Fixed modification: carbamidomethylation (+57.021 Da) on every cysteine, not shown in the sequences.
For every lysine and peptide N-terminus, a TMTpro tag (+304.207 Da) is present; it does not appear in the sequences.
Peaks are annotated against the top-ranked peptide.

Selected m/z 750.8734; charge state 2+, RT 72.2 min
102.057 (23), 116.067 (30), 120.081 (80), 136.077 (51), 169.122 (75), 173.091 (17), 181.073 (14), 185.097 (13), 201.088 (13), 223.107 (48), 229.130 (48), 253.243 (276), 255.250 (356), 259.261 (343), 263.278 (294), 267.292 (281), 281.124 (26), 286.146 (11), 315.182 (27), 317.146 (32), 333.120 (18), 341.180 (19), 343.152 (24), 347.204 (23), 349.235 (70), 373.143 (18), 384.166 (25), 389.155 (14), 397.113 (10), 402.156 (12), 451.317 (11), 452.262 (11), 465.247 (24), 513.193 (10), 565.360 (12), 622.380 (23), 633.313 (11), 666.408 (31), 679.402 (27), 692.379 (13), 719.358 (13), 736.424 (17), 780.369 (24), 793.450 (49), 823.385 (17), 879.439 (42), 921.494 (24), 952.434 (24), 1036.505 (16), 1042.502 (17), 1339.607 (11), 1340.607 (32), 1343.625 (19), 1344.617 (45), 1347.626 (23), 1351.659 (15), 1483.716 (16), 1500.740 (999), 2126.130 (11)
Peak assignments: 1036.505 -> y9 | 465.247 -> b1 +C | 823.385 -> b5 | 952.434 -> b6 +E | 286.146 -> y2-NH3 | 1500.740 -> parent | 120.081 -> imm. F
Shortlist:
- CASAEEFVQR, probability 90%
Mass error: -2.7 ppm
Backbone bonds with an ion: 3 of 9
Neutral mass: 1499.732 Da

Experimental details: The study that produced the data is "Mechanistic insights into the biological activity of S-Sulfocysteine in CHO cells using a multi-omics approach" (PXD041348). The specimen is from Cricetulus griseus. The study examines how S-sulfocysteine, a cysteine derivative used in feeds, is taken up and metabolized by antibody-producing CHO-K1 GS cells during a fed-batch process. Cells fed cysteine or S-sulfocysteine were sampled over culture days for metabolomics and TMT-based proteomics. These runs are high-pH fractions of one TMT-multiplexed day-10 proteome sample. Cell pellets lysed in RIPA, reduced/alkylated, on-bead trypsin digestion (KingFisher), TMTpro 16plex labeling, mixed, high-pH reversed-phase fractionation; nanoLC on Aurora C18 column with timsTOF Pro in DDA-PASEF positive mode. The peptides result from digestion with trypsin. The mass spectrometer used for acquisition was timsTOF Pro.